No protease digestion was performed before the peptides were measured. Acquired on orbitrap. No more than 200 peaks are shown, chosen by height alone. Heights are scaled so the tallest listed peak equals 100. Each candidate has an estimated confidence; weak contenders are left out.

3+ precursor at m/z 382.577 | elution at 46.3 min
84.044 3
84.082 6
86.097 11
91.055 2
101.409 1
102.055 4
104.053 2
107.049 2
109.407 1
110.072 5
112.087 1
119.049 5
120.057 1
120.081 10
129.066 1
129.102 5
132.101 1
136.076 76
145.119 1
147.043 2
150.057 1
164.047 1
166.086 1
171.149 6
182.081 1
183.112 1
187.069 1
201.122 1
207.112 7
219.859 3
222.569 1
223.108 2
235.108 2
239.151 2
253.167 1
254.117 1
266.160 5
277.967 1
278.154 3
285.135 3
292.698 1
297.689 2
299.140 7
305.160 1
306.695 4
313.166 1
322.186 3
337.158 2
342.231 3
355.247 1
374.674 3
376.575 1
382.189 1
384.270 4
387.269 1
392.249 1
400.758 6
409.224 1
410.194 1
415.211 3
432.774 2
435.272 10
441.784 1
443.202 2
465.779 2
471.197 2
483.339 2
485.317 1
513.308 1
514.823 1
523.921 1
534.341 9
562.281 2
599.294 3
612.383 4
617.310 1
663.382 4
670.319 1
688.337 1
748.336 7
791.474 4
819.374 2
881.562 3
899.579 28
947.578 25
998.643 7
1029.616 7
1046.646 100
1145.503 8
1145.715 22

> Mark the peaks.
y1 +F at 166.086; y2 +R at 322.186; y3 +I at 435.272; y4 +V at 534.341; y5 +E at 663.382; y6 +K at 791.474; y7 +R at 947.578; y8 +V at 1046.646; b3 +VVR at 355.247; b4 +K at 483.339; b5 +E at 612.383; b5++ at 306.695; y2-NH3 at 305.160; y7-NH3++ at 465.779; y8-NH3 at 1029.616; y8-H2O++ at 514.823; b5-H2O++ at 297.689; a2 at 171.149; precursor-H2O+++ at 376.575; precursor at 1145.715; int. VRK at 384.270; imm(E-H2O) at 84.044; imm(K-NH3) at 84.082; imm(L/I) at 86.097; imm(E) at 102.055; imm(R-NH3) at 112.087; imm(F) at 120.081

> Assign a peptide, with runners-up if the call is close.
VVRKEVIRF (confidence 99%)

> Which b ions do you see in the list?
b3, b4 and b5.

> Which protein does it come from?
Sorting nexin-1 (SNX1, Q13596), residues 473 to 481.

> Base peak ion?
m/z 1046.646, ion y8, the last 8 residues (VRKEVIRF), charge 1+.